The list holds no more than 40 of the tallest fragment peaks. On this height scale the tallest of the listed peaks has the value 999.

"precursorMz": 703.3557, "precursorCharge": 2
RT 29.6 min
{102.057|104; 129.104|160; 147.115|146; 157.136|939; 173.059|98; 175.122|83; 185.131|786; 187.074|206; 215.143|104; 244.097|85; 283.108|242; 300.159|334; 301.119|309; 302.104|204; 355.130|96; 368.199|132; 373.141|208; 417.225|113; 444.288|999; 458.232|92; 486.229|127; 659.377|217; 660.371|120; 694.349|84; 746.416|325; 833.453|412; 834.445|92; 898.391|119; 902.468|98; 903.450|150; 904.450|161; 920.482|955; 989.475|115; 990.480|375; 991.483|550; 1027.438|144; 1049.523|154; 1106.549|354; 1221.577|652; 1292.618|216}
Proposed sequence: IADGESSSSQPSLK
Confidence: confident
Chemical formula: C57H96N16O25
Error: +16.8 ppm
Matched intensity: 77%
Cleavages seen: 10 of 13
Order not fixed by the main ion series: S9-Q10, P11-L13
Peak annotations: 102.057 -> immonium E, 129.104 -> y1-H2O+, 147.115 -> y1+, 157.136 -> a2+, 173.059 -> internal-DG, 185.131 -> b2+, 187.074 -> internal-AD, 244.097 -> internal-ADG, 300.159 -> b3+, 302.104 -> internal-DGE, 373.141 -> internal-ADGE, 417.225 -> y8++, 444.288 -> y4+, 458.232 -> a5+, 486.229 -> b5+, 659.377 -> y6+, 694.349 -> precursor-H2O++, 746.416 -> y7+, 833.453 -> y8+, 902.468 -> y9-H2O+, 903.450 -> y9-NH3+, 904.450 -> y9-NH3+ M+1, 920.482 -> y9+, 1049.523 -> y10+, 1106.549 -> y11+, 1221.577 -> y12+, 1292.618 -> y13+

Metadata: Recorded for this sample: material: bacterial cells; medium: meat simulation medium; time: exponential growth phase. The protease used was trypsin. Note that the data were acquired on Q Exactive HF-X with HCD fragmentation.